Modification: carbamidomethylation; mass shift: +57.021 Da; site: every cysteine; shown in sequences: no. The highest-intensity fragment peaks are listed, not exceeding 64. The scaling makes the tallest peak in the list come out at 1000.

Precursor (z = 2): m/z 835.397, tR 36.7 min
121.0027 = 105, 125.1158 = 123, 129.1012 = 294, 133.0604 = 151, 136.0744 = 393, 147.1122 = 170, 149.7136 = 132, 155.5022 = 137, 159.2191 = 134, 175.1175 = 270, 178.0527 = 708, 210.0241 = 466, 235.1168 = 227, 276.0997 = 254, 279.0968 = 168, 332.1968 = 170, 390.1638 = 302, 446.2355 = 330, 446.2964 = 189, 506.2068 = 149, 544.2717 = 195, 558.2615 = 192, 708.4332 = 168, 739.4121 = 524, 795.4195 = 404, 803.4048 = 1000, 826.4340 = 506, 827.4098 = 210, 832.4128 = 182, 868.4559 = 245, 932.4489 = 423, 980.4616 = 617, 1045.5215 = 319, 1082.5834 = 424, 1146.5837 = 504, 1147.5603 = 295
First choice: AGM[+15.9949]TFTIEPM[+15.9949]INQGK
Est. probability: 99%
Modified residues: oxidation on M3 and oxidation on M10
Explained intensity: 43%
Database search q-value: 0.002
Residues the ladder does not order: A1-M3, T4-F5, P9-I11, Q13-G14
Interpreted peaks: y1-H2O (129.1012), y1 (147.1122), b3 (276.0997), y3 (332.1968), y4 (446.2355), b5-H2O (506.2068), y7-CH4SO (739.4121), y7 (803.4048), y8-CH4SO (868.4559), y8 (932.4489), y9 (1045.5215), y10-CH4SO (1082.5834), y10 (1146.5837)

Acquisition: Enzymatic digestion was performed using trypsin. Which instrument and fragmentation? LTQ Orbitrap Elite and HCD.